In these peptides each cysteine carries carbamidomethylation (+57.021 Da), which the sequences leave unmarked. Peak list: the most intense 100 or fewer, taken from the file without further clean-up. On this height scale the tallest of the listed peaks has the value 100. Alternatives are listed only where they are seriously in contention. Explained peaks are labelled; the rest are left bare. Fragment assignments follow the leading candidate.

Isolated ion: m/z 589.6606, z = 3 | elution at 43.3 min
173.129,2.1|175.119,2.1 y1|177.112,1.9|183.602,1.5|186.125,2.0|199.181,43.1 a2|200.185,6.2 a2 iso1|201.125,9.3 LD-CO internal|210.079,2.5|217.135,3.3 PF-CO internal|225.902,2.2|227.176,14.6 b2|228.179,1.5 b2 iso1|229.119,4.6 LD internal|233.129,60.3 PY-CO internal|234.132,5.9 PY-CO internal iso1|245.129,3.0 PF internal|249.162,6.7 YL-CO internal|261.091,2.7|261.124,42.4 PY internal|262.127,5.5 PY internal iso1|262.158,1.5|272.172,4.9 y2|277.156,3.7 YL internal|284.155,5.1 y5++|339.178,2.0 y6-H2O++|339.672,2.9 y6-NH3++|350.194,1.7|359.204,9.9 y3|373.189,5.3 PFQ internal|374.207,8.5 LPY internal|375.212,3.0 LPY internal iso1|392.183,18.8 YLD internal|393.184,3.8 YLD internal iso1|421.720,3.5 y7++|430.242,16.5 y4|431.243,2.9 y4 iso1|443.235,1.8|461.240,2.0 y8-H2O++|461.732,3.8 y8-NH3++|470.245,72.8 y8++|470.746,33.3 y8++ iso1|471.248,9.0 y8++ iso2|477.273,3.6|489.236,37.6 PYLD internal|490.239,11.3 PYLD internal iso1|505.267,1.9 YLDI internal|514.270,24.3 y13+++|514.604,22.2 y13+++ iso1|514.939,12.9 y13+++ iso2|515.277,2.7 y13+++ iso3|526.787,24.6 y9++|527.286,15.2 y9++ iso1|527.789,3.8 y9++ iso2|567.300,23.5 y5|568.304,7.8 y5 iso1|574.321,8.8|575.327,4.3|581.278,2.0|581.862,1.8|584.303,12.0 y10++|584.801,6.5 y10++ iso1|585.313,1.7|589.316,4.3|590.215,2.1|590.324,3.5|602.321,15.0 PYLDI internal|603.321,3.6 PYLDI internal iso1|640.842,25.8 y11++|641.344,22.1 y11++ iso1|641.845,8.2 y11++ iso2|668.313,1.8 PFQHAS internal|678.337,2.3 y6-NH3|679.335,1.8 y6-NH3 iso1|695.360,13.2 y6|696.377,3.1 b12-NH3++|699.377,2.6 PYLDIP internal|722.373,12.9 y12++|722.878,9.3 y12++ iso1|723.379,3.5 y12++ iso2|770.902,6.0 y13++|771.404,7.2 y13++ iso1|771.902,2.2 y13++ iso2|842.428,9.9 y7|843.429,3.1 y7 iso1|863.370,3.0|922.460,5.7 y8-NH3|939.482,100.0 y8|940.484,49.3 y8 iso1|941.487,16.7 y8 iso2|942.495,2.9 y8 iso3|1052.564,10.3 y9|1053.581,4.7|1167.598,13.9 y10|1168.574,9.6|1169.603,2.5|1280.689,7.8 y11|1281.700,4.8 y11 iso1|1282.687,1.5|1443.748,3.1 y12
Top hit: ILPYLDIPFQHASPR
Confidence in the match: confident
Molecular formula: C84H127N21O21 | Monoisotopic mass: 1765.9515 Da | Error: +4.8 ppm | Explained intensity: 93% | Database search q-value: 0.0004 | Order not fixed by the main ion series: none

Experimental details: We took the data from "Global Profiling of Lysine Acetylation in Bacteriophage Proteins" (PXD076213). The digesting enzyme was trypsin. Instrument: Q Exactive HF (fragmentation by HCD).